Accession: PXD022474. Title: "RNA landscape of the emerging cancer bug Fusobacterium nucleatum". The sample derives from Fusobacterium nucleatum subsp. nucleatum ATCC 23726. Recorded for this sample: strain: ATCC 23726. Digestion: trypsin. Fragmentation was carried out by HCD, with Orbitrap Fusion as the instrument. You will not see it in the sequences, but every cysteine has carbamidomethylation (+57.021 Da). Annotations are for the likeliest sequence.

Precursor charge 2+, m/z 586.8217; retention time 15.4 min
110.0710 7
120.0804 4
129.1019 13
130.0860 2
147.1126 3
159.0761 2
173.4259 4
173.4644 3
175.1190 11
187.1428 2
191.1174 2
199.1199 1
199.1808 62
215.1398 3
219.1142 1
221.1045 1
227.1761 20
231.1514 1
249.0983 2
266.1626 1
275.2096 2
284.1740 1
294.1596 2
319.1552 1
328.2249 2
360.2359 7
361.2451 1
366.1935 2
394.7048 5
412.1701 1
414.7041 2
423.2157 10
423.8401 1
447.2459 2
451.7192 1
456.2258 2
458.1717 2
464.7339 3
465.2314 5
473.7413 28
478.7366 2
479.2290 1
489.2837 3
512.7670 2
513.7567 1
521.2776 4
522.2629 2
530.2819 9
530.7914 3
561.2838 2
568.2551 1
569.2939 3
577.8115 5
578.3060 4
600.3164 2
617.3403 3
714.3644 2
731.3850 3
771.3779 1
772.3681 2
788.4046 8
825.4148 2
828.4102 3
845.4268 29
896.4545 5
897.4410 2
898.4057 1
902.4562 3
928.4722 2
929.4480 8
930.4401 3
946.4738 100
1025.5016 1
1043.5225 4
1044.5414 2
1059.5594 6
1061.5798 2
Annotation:
  175.1190 y(1)
  360.2359 y(3)
  489.2837 y(4)
  617.3403 y(5)
  731.3850 y(6)
  366.1935 y(6)^2
  788.4046 y(7)
  394.7048 y(7)^2
  845.4268 y(8)
  423.2157 y(8)^2
  946.4738 y(9)
  473.7413 y(9)^2
  1059.5594 y(10)
  530.2819 y(10)^2
  227.1761 b(2)
  328.2249 b(3)
  600.3164 y(5)-17
  714.3644 y(6)-17
  771.3779 y(7)-17
  828.4102 y(8)-17
  414.7041 y(8)-17^2
  928.4722 y(9)-18
  929.4480 y(9)-17
  464.7339 y(9)-18^2
  465.2314 y(9)-17^2
  521.2776 y(10)-18^2
  199.1808 a(2)
  578.3060 precursor-17^2
  159.0761 internal TG
  187.1428 internal IT-28
  215.1398 internal IT
Call: IITGGNQEGKR, 99%
Elemental formula: C48H85N17O17
Calculated monoisotopic mass: 1171.6309 Da
Backbone bonds with an ion: 9 of 10
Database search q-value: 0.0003
From protein: Cysteine desulfurase (nifS, D5RE20)
Location: 222-232
Taxon: Fusobacterium nucleatum
Observed mass: 1171.629 Da
Order not shown by the fragments: G9-K10